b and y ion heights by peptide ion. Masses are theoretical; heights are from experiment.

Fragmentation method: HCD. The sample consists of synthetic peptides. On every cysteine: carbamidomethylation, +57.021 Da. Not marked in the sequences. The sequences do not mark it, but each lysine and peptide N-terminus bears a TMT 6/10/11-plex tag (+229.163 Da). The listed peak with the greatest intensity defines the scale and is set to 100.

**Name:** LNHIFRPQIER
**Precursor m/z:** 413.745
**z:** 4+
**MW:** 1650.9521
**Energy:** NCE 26
# m/z	INTENSITY	label
175.119	5	y1
297.682	21	b3^2
304.162	2	y2
321.682	3	y5^2
343.254	4	b1
353.542	2	y8^3
354.224	5	b4^2
399.228	10	y9^3
399.733	3	y6^2
417.246	2	y3
457.297	30	b2
473.267	100	y7^2
493.287	1	b10^3
529.809	58	y8^2
594.356	22	b3
598.338	2	y9^2
642.357	8	y5
655.360	1	y10^2

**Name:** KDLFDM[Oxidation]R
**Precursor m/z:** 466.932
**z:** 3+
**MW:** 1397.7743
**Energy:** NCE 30
# m/z	INTENSITY	label
175.119	3	y1
294.218	1	b1^2
322.154	19	y2
351.731	17	b2^2
408.273	3	b3^2
481.807	4	b4^2
539.321	100	b5^2
612.839	2	b6^2
697.334	2	y5

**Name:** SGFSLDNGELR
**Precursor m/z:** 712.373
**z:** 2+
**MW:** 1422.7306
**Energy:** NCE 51
# m/z	INTENSITY	label
175.119	100	y1
288.203	46	y2
317.202	28	b1
374.224	35	b2
474.267	7	y4
521.292	41	b3
588.310	17	y5
608.324	40	b4
721.408	4	b5
836.435	19	b6
950.478	2	b7